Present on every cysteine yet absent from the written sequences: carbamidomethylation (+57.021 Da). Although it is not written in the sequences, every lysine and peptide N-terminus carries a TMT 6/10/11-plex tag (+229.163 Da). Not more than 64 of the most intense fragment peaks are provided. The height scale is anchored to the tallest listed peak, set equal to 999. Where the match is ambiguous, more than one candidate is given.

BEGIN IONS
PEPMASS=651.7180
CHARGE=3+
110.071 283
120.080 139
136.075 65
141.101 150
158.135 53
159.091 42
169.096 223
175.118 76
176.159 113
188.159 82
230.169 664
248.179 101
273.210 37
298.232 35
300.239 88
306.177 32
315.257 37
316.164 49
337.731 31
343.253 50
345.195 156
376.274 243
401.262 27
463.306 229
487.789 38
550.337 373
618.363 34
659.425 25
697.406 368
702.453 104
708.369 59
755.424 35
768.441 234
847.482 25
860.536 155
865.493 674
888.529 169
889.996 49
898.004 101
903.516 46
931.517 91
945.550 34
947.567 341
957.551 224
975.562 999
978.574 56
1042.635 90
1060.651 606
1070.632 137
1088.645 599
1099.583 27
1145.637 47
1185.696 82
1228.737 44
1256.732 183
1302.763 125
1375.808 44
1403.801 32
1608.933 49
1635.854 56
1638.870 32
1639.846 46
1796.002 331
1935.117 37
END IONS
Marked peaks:
975.56 b4
865.49 y6
230.17 tag ion
1060.65 a5
1088.65 b5
550.34 y3
697.41 y4
947.57 a4
376.27 y1
768.44 y5
463.31 y2
957.55 b4-H2O
169.10 internal PA
1256.73 b7
888.53 b3
345.20 b1
860.54 a3
141.10 internal PA-CO
120.08 Imm-F
1070.63 b5-H2O
702.45 b2
1185.70 b6
978.57 y7
1608.93 y10
316.16 internal PAF
1228.74 a7
1375.81 a8
159.09 Imm-W
1403.80 b8
847.48 y6-H2O
Ranking:
#1 DKWSLPAFSSK, probability 99%
Chemical formula: C83[13C]12H148N17[15N]3O23
Intensity explained: 75%
Cleavages seen: 10 of 10
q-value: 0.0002
Taxon: Nematostella vectensis
Precursor neutral mass: 1952.132 Da

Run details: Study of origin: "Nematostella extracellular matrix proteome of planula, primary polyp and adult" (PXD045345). The sample was taken from Nematostella vectensis. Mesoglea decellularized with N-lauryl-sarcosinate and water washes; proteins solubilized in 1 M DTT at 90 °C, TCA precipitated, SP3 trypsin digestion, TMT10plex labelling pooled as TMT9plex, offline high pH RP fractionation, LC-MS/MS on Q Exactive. Sample details: material: decellularized mesoglea (extracellular matrix). Protease used: trypsin. MS instrument: Q Exactive.